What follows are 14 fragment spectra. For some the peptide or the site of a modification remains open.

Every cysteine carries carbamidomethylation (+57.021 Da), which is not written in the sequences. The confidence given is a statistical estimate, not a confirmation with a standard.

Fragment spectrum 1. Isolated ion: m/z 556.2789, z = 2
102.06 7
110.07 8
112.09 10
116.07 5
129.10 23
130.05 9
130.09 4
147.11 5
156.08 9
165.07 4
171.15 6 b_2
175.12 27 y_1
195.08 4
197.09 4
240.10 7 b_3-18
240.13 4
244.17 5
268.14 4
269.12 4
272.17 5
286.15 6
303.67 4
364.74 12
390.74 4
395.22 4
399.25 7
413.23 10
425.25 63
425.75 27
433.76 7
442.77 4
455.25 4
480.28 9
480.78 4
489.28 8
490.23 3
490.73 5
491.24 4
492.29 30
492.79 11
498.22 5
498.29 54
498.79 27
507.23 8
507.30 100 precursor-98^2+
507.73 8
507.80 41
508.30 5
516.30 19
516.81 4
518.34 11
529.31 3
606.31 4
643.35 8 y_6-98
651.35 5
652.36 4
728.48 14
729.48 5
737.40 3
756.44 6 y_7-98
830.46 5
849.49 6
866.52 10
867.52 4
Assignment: GLSLS(ph)DKGVR, tentative; GLS(ph)LSDKGVR, doubtful
The fragments leave the site open.

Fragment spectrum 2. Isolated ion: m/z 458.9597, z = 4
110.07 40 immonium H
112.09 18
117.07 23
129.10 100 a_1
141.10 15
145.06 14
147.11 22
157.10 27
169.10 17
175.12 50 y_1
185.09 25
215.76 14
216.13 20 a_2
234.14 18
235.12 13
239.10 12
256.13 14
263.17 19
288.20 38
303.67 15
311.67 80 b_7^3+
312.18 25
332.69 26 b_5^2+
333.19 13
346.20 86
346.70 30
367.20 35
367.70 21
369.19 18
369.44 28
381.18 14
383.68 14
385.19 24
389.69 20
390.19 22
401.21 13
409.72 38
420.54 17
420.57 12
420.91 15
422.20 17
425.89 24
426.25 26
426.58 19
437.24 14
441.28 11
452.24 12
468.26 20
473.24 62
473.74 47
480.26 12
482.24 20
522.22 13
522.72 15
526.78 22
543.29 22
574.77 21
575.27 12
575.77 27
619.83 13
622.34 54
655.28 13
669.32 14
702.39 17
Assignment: RSRS(ph)PMHYM(ox)YRPR, doubtful; RSRSPMHYM(ox)Y(ph)RPR, doubtful; RS(ph)RSPMHYM(ox)YRPR, doubtful; RS(ph)RSPM(ox)HYMYRPR, doubtful
The fragments leave the site open.

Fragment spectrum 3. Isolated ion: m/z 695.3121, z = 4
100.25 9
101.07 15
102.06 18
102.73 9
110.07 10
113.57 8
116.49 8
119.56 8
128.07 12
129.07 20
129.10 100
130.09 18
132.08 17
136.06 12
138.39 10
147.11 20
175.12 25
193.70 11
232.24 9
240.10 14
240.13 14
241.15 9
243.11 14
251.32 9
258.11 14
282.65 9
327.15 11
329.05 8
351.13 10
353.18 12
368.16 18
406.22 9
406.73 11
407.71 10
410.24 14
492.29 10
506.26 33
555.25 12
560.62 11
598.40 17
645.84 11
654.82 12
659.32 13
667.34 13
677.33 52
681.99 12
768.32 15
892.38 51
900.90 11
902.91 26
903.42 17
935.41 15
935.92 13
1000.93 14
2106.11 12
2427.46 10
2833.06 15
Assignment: no peptide assigned

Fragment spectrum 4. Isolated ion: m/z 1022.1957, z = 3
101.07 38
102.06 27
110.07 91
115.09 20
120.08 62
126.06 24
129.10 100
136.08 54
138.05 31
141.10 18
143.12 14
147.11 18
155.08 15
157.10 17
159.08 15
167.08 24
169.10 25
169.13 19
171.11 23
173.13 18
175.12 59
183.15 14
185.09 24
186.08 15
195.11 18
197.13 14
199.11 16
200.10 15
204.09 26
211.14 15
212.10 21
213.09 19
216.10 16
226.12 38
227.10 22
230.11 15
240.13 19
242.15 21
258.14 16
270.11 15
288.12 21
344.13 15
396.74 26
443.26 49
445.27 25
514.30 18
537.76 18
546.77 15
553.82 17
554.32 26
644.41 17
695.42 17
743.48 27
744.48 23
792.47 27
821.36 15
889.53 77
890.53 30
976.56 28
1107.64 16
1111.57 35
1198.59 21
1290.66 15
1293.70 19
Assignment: no peptide assigned

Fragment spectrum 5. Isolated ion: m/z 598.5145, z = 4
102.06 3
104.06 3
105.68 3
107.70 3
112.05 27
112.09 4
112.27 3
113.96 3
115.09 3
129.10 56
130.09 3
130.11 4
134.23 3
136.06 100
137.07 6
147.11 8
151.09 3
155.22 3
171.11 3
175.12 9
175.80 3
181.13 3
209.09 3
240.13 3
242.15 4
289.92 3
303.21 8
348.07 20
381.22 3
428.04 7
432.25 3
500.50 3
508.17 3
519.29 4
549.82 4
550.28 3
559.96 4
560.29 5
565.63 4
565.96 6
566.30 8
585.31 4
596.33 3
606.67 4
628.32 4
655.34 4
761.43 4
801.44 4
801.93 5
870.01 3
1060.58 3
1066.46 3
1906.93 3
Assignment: no peptide assigned

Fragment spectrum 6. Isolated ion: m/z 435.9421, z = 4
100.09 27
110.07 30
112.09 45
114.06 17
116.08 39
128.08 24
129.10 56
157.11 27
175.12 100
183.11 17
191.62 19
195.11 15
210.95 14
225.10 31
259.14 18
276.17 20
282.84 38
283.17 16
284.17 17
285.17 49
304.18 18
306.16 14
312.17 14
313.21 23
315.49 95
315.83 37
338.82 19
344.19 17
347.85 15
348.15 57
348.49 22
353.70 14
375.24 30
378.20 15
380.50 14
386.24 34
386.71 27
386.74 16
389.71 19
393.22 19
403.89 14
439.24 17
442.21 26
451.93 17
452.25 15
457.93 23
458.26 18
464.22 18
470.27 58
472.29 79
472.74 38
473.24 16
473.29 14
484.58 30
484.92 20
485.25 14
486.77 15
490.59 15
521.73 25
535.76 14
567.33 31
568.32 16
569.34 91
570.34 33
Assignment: no reliable match

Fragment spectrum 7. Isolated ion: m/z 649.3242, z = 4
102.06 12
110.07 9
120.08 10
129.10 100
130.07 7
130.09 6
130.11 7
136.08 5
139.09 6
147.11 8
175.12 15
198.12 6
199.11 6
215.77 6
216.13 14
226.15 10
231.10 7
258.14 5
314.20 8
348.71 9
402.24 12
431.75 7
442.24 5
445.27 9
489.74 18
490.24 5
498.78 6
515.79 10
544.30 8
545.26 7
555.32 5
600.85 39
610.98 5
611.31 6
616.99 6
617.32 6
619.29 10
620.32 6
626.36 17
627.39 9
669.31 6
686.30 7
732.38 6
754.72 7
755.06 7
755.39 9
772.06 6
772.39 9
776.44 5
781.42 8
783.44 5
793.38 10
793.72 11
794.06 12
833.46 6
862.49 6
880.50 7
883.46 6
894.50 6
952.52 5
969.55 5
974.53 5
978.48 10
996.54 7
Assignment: no reliable match

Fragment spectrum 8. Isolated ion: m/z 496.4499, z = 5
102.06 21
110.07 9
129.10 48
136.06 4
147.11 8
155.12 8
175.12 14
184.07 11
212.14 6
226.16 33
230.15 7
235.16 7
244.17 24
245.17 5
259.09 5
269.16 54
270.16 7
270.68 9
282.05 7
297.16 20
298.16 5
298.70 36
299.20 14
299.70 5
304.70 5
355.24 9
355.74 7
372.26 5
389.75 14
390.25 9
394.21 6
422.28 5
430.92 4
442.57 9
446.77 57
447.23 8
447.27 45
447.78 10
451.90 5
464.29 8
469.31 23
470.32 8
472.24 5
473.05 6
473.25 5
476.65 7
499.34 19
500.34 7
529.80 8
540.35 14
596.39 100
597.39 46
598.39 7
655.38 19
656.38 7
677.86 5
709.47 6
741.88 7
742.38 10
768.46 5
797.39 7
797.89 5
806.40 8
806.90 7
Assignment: no peptide assigned

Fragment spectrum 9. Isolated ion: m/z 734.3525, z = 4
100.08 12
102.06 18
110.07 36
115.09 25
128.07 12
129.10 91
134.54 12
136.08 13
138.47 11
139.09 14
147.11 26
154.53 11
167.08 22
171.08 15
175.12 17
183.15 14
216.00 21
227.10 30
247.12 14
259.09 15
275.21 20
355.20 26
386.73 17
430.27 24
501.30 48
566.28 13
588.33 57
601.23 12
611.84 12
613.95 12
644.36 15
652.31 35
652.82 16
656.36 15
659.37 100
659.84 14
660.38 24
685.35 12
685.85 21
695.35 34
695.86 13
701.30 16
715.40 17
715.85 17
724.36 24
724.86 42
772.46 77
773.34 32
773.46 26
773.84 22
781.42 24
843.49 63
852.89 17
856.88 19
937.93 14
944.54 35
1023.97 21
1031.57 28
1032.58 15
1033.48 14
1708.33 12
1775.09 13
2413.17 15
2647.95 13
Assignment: no reliable match

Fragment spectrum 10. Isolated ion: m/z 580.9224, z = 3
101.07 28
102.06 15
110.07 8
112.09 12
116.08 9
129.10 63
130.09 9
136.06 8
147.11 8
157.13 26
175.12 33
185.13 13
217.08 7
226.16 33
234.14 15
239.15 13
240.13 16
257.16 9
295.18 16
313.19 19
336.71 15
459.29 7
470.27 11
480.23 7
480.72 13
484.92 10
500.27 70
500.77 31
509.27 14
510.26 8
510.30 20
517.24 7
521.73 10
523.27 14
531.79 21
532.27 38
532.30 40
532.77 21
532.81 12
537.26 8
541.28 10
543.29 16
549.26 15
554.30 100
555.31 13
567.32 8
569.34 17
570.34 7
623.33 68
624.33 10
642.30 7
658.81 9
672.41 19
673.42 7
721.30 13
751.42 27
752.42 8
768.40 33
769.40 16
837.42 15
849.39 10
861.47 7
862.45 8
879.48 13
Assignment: unassigned

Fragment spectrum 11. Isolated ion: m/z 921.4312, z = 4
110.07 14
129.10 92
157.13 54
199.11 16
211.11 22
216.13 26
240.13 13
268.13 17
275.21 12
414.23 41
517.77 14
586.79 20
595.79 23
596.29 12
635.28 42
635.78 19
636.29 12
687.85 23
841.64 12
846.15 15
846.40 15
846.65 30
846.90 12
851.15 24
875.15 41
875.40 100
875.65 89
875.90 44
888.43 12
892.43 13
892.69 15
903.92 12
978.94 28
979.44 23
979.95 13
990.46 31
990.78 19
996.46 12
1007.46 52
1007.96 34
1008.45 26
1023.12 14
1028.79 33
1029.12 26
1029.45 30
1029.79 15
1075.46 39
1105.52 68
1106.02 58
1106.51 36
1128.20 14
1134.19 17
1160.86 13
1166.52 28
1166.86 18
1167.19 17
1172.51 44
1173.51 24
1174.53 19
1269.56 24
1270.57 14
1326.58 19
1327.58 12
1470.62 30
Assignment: no confident match

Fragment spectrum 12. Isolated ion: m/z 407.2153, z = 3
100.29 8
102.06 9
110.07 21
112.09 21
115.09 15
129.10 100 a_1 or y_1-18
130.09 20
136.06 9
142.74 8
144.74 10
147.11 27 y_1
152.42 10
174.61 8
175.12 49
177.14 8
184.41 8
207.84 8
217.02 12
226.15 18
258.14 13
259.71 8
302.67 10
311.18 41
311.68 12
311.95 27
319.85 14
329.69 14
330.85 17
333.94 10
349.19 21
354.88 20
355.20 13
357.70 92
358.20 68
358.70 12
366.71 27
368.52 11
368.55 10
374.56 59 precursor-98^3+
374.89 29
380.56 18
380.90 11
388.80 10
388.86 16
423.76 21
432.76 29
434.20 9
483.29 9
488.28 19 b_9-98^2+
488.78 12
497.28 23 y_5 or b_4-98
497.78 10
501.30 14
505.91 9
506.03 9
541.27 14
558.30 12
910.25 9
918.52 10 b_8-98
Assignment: RT(ph)RTQPPVGK, fairly confident; RTRT(ph)QPPVGK, doubtful
The fragments leave the site open.
Precursor error: +0.5 ppm
Intensity explained: 20%
Order not shown by the fragments: R1-G9

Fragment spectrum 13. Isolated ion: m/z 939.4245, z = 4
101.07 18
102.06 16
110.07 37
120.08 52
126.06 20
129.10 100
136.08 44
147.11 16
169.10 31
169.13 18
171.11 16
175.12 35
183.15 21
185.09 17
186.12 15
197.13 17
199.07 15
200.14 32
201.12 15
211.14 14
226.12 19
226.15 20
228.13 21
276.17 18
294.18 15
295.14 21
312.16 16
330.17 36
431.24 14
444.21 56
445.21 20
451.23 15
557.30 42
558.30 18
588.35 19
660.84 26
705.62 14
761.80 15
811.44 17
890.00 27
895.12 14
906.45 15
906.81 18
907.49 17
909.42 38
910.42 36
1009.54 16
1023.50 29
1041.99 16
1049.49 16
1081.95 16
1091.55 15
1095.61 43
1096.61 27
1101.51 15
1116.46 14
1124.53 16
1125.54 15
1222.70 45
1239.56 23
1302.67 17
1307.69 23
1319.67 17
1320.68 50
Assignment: unassigned

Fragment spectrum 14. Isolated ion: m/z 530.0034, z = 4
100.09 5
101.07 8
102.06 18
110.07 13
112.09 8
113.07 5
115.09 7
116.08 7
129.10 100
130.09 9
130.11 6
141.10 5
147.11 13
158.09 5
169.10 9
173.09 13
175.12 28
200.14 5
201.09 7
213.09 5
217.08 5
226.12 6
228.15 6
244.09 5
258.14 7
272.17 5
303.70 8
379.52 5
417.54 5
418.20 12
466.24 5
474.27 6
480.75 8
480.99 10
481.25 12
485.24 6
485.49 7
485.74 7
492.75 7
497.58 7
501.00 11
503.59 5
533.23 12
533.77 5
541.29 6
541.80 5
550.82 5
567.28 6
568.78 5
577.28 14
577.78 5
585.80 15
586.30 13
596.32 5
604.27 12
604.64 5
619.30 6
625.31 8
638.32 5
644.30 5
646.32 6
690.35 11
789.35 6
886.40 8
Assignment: none found

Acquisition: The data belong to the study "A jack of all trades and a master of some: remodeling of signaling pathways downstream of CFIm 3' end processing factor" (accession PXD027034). Taxonomy: Homo sapiens. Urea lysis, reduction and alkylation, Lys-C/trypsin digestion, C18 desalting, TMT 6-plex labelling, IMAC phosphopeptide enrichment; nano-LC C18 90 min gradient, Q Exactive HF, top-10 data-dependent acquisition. Spectra were acquired on Q Exactive HF. Expect fragment mass errors of up to 0.5 m/z.